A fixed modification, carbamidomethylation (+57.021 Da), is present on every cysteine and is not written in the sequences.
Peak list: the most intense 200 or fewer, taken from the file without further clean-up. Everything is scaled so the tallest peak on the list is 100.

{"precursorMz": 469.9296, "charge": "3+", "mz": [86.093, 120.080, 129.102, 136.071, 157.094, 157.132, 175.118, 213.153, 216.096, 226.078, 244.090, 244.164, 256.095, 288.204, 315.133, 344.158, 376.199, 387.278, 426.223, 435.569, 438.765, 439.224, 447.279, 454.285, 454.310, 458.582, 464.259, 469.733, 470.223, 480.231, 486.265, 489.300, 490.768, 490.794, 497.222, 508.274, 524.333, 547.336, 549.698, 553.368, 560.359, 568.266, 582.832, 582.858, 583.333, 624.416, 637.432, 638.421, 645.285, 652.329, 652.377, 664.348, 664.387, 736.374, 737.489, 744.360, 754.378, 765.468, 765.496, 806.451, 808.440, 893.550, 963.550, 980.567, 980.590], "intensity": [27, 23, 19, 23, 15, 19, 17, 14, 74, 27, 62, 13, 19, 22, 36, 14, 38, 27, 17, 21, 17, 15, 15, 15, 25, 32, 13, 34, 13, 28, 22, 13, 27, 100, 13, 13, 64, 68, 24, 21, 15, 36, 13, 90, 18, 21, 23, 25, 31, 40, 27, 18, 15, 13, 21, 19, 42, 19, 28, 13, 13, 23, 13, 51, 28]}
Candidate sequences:
#1 NEAISQQLHVLR	0.99
Modifications: none
Formula: C60H102N20O19
Calculated mass: 1406.7630 Da
Backbone bonds with an ion: 9 of 11
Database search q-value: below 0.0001
Protein's organism: Homo sapiens
Observed mass: 1406.767 Da
Stretches of unproven order: N1-E2, Q7-L8
Fragment ions:
- 175.12: y1
- 216.10: a2
- 244.09: b2
- 288.20: y2
- 315.13: b3
- 344.16: int. SQQ
- 387.28: y3
- 438.77: y7-NH3 2+
- 447.28: y7 2+
- 464.26: precursor-NH3 3+
- 490.79: y8 2+
- 524.33: y4
- 547.34: y9 2+
- 582.86: y10 2+
- 765.47: y6
- 893.55: y7
- 963.55: y8-NH3
- 980.57: y8

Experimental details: The sample material stems from Homo sapiens. Cleavage enzyme: trypsin. Recorded on TripleTOF 5600.